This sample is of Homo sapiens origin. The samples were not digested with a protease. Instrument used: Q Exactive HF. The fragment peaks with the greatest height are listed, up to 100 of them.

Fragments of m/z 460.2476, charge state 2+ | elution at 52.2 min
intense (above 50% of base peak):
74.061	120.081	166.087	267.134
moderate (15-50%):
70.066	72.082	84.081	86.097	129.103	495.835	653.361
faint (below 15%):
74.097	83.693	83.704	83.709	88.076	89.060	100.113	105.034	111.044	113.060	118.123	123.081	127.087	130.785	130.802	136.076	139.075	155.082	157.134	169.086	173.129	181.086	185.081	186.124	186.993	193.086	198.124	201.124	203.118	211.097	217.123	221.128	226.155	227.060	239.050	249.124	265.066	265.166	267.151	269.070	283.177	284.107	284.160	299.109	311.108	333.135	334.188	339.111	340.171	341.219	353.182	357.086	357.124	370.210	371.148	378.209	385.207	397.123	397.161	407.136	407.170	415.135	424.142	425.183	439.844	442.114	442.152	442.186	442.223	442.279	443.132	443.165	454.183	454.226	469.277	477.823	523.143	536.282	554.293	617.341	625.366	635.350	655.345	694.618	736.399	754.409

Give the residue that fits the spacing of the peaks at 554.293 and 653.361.
The spacing comes out at 99.068. That corresponds to valine (V), residue mass 99.068.

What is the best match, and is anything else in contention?
GPKSPSVTF (almost certain)

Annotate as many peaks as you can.
immonium P (70.066) | immonium V (72.082) | immonium T (74.061) | immonium K-NH3 (84.081) | immonium F (120.081) | a(2) (127.087) | b(2) (155.082) | y(1) (166.087) | int(VT-CO) (173.129) | int(VT) (201.124) | int(PK) (226.155) | y(2)-H2O (249.124) | b(3)-H2O (265.166) | y(2) (267.134) | b(3) (283.177) | int(PSV) (284.160) | b(4)-NH3 (353.182) | b(4) (370.210) | int(PSVT) (385.207) | b(6)-H2O (536.282) | b(6) (554.293) | a(7) (625.366) | b(7)-H2O (635.350) | b(7) (653.361) | b(8)-H2O (736.399) | b(8) (754.409)